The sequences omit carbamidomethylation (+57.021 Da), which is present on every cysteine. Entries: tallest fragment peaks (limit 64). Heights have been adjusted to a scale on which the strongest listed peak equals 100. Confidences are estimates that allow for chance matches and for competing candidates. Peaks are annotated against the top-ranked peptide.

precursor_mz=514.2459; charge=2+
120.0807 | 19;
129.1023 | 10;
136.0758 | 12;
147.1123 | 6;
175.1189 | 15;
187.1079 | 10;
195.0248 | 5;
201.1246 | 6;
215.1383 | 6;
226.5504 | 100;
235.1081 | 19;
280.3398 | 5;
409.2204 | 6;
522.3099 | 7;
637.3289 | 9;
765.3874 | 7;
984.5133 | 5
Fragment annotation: {"y1": 175.1189, "y3": 409.2204, "y4": 522.3099, "y5": 637.3289, "y6": 765.3874, "a2": 235.1081, "immonium F": 120.0807, "immonium Y": 136.0758}
Ranking:
#1 DFQDLYAR 99%
Modified residues: none | Chemical formula: C46H66N12O15 | Calculated mass: 1026.4771 Da | Backbone bonds with an ion: 5 of 7 | Measured neutral mass: 1026.477 Da

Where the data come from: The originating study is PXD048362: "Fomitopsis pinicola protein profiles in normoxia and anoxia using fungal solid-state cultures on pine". Species sampled: Fomitopsis pinicola. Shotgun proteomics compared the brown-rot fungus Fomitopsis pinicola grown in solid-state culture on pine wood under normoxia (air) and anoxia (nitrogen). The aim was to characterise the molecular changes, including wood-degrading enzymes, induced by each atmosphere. Proteins were cut into peptides with trypsin. MS instrument: Orbitrap Exploris 480.